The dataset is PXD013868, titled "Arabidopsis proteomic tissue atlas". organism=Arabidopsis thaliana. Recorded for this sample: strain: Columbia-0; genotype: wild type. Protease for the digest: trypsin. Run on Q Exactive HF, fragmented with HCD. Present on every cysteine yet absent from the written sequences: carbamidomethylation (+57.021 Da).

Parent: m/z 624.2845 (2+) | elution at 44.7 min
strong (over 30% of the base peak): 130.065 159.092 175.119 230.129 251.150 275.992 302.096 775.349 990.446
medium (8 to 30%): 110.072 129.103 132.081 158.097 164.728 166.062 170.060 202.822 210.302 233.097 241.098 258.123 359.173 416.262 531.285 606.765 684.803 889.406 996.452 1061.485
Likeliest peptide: WATNDEDLQR
Confidence: 99%
Alternatives: none
Formula: C52H78N16O20
Precursor error: -2.7 ppm
Intensity explained: 50%
Bonds covered: 7 of 9
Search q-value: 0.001
Observed mass: 1246.554 Da
Peptide ends: one end was not made by the enzyme
Matched peaks: y8 = 990.446 | imm(W) = 159.092 | a2 = 230.129 | y6 = 775.349 | y1 = 175.119 | y9 = 1061.485 | b2 = 258.123 | y3 = 416.262 | y4 = 531.285 | y7 = 889.406 | b3 = 359.173